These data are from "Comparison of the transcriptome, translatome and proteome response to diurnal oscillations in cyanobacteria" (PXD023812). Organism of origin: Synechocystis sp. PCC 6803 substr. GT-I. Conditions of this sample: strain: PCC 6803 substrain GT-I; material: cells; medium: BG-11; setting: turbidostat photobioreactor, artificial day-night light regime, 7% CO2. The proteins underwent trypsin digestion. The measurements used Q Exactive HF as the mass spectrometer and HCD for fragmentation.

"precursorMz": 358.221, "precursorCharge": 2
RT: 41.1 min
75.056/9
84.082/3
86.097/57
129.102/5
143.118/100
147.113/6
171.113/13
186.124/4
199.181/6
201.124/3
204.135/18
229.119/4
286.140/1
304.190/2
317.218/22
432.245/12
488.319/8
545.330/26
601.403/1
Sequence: GILDLGK - almost certain, 99%
Formula: C32H58N8O10
Monoisotopic mass: 714.4276 Da
Explained intensity: 92%
Backbone bonds with an ion: 5 of 6
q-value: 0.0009
From protein: Sensory transduction histidine kinase (slr0073, Q55788)
Interpreted peaks: 84.082 -> imm(K-NH3); 86.097 -> imm(L/I); 129.102 -> y1-H2O; 143.118 -> a2; 147.113 -> y1; 171.113 -> b2; 186.124 -> y2-H2O; 201.124 -> int(LD-CO); 204.135 -> y2; 229.119 -> int(LD); 286.140 -> int(DLG); 317.218 -> y3; 432.245 -> y4; 545.330 -> y5